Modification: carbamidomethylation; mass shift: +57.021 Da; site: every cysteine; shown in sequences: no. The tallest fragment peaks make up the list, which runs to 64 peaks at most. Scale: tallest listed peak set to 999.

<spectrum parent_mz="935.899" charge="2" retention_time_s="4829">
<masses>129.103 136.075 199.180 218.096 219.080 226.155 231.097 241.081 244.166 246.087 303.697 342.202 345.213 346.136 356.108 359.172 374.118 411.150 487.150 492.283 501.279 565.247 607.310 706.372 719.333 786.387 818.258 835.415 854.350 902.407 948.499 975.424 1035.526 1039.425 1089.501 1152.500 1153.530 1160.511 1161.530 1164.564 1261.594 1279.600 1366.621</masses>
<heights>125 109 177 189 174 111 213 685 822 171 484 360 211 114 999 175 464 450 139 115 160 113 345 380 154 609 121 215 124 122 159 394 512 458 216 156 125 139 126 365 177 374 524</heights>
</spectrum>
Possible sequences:
* EEDMSDESLEVDFTPK [near certain]
Modifications: none
Molecular formula: C78H119N17O34S
Share of listed intensity explained: 61%
Bond coverage: 12 of 15
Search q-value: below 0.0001
Organism: Streptococcus mutans
Observed mass: 1869.783 Da
Annotated peaks: 129.10 (y_1-18), 219.08 (int. MS), 226.16 (y_2-18), 231.10 (a_2), 241.08 (b_2-18), 244.17 (y_2), 342.20 (int. LEV), 345.21 (y_3), 356.11 (b_3-18), 374.12 (b_3), 487.15 (b_4-18), 492.28 (y_4), 607.31 (y_5), 706.37 (y_6), 818.26 (b_7-18), 835.42 (y_7), 948.50 (y_8), 1035.53 (y_9), 1164.56 (y_10), 1261.59 (y_11-18), 1279.60 (y_11), 1366.62 (y_12)

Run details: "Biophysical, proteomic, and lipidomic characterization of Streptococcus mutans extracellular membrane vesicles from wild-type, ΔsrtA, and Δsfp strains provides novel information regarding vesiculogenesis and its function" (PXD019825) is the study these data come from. Taxon: Streptococcus mutans serotype C. The sample: material: cytoplasmic membrane; medium: Terleckyj defined medium; genotype: srtA deletion. Enzyme: trypsin. Recorded on Q Exactive HF.